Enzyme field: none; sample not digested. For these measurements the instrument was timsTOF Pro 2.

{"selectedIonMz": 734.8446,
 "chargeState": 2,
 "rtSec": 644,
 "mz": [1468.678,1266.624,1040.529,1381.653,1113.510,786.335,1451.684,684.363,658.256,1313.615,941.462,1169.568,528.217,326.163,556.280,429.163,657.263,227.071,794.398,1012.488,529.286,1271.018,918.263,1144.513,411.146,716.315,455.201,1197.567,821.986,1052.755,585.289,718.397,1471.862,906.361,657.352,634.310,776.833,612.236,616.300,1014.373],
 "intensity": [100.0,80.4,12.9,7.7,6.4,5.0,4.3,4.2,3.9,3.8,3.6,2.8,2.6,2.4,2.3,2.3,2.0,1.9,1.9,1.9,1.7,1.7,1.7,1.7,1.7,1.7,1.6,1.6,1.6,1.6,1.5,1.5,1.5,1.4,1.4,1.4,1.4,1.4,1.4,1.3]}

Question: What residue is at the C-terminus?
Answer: Histidine, i.e. H.

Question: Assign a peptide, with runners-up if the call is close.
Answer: {"SDPEVEQKTEAVH": "very strong"}

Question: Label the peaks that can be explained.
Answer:
m/z 684.363: y_6
m/z 941.462: y_8
m/z 1040.529: y_9
m/z 1169.568: y_10
m/z 585.289: y_10++
m/z 1266.624: y_11
m/z 1381.653: y_12
m/z 429.163: b_4
m/z 657.263: b_6
m/z 1313.615: b_12
m/z 411.146: b_4-H2O
m/z 1468.678: p
m/z 326.163: int PEV

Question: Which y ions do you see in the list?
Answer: y6, y8, y9, y10, y11 and y12.